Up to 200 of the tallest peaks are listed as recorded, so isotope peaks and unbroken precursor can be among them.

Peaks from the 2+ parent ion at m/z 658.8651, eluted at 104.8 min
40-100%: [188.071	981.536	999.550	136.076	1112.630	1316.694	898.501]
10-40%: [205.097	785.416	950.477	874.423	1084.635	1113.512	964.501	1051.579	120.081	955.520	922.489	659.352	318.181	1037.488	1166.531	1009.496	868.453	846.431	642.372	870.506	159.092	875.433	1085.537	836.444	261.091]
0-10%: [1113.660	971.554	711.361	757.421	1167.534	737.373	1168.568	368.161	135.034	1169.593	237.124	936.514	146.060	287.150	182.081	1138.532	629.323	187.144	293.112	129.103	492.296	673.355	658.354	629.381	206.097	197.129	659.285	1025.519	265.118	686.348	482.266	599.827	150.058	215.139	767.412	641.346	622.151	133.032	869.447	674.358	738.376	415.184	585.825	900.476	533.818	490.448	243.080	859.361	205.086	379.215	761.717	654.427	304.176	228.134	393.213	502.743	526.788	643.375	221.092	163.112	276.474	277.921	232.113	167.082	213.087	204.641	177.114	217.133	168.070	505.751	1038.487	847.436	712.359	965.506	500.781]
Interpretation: ITREEGVLTLW
Confidence: 0.99
Mods: none
Molecular formula: C60H97N15O18
Theoretical neutral mass: 1315.7136 Da
Share of listed intensity explained: 35%
Bonds covered: 7 of 10
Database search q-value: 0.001
Protein match: Mitochondrial 2-oxoglutarate/malate carrier protein (SLC25A11, Q02978)
Protein positions: 171-181
Measured neutral mass: 1315.716 Da
Stretches of unproven order: I1-T2, R3-E5
Fragment annotation: 159.092 (Imm-W), 187.144 (a2), 197.129 (b2-H2O), 205.097 (y1), 215.139 (b2), 318.181 (y2), 393.213 (b7²⁺), 415.184 (EEGV internal), 629.323 (b5), 658.354 (a6), 686.348 (b6), 757.421 (a7), 767.412 (b7-H2O), 785.416 (b7), 870.506 (a8), 898.501 (b8), 971.554 (a9), 981.536 (b9-H2O), 999.550 (b9), 1084.635 (a10), 1112.630 (b10)

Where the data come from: Biological source: Homo sapiens. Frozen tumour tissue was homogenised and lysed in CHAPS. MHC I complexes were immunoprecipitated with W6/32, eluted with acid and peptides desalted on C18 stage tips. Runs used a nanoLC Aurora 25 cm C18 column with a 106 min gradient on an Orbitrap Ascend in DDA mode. Sample conditions: material: primary tumor tissue (colon); clinical group: colorectal adenocarcinoma; extract: HLA class I peptides (W6/32 immunoprecipitation). No enzymatic digestion preceded the measurement of these peptides. The experiment used Orbitrap Ascend as its mass spectrometer.